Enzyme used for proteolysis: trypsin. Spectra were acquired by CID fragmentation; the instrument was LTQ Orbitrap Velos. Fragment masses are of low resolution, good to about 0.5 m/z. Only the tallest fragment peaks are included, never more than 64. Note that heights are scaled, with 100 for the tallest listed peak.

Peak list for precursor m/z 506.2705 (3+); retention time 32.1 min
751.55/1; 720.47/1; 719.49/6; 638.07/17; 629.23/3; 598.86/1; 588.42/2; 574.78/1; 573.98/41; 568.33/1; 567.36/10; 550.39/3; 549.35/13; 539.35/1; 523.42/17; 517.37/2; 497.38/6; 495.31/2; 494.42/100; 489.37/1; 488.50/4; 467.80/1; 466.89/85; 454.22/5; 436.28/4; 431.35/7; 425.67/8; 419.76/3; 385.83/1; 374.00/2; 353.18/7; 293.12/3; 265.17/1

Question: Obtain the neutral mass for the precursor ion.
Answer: 1515.790 Da, obtained as 3 × (m/z − 1.00728).

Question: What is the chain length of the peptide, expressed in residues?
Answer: Number of residues: 14.

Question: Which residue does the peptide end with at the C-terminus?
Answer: The residue is arginine (R).

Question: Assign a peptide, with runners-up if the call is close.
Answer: ELQTIADSADAVKR
Assignment confidence: 99%

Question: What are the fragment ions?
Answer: 353.18 = b3-H2O, 374.00 = y7(2+), 425.67 = y12(3+), 431.35 = y8(2+), 454.22 = b4-H2O, 466.89 = y9(2+), 523.42 = y10(2+), 549.35 = b11-H2O(2+), 567.36 = b5-H2O, 568.33 = b5-H2O M+1, 573.98 = y11(2+), 638.07 = y12(2+)

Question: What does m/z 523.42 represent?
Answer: m/z 523.42 is labelled y10(2+), which refers to the last 10 residues (IADSADAVKR), charge 2+.

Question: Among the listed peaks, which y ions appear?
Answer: y7, y8, y9, y10, y11 and y12.